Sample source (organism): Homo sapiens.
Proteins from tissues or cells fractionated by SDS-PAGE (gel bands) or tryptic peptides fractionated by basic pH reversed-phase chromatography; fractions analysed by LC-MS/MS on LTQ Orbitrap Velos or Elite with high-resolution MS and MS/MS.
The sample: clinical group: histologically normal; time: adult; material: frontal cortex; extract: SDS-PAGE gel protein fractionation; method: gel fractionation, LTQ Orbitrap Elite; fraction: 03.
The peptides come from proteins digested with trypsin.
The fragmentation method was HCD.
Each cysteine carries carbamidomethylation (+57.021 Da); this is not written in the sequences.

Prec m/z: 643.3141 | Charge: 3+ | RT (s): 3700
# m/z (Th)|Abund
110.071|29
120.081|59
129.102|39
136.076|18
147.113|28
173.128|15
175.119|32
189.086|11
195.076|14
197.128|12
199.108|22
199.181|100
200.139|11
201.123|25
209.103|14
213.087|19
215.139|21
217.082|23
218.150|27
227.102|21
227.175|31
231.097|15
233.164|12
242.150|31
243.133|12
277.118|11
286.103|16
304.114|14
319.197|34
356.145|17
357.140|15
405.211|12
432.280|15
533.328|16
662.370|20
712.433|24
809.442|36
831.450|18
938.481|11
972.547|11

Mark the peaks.
120.081 imm(F), 129.102 y1-H2O, 147.113 y1, 189.086 int SE-CO, 197.128 int TL-H2O, 199.181 a2, 200.139 y2-H2O, 201.123 y2-NH3, 213.087 int ET-H2O, 215.139 int TL, 217.082 int SE, 218.150 y2, 227.175 b2, 231.097 int ET, 277.118 int EF, 286.103 int SES-H2O, 304.114 int SES, 319.197 y3, 432.280 y4, 533.328 y5, 662.370 y6, 809.442 y7, 938.481 y8

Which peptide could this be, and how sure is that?
IISESAQM[+15.9949]NEFETLTAK - 0.99

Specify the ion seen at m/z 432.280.
The m/z 432.280 peak is y4, meaning the last 4 residues (LTAK), charge 1+.

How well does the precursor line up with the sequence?
Calculated m/z: 643.3154; error: -2.1 ppm.

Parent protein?
Kinesin-like protein KIF21A (KIF21A, Q7Z4S6), residues 253 to 269.